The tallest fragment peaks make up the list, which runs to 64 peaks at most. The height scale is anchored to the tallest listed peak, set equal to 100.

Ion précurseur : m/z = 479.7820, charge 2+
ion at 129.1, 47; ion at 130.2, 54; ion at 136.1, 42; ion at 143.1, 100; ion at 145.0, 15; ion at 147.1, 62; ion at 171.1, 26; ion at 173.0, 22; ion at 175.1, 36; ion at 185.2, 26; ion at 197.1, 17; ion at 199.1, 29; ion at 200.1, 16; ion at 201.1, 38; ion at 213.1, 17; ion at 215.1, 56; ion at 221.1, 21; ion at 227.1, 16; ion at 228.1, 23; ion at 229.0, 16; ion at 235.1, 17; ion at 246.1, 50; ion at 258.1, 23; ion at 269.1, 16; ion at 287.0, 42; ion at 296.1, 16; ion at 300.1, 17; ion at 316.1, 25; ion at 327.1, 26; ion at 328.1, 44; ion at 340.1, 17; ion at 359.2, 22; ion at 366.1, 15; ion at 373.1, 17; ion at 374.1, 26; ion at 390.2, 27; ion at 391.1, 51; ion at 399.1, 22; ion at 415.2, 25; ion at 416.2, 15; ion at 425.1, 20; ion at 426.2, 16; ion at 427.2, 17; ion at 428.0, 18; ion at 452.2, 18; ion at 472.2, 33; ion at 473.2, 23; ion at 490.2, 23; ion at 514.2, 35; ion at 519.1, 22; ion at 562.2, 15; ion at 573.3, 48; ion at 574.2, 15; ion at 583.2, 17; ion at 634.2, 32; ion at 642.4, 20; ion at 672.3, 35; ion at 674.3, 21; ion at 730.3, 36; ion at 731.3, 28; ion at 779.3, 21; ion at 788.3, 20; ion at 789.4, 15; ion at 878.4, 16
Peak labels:
  147.1 y1
  246.1 y2
  359.2 y3
  472.2 y4
  573.3 y5
  672.3 y6
  173.0 b2
  287.0 b3
  269.1 b3-H2O
  583.2 b6-NH3
  145.0 a2
  574.2 y5 13C
Ranking:
- DGNVTLIVK - confident, 99%
Bond coverage: 7 of 8
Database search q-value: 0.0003
Protein match: Mannose-1-phosphate guanylyltransferase (GDP) (Tery_1856, Q114G2)
Protein positions: 317-325
Species: Trichodesmium erythraeum
Precursor neutral mass: 957.549 Da

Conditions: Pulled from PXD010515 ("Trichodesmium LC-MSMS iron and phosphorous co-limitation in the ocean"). The sample comes from Trichodesmium erythraeum IMS101. Recorded for this sample: strain: IMS101. The proteins underwent trypsin digestion. Instrument of acquisition: Orbitrap Fusion. MS2 resolution: low (0.5 m/z tolerance).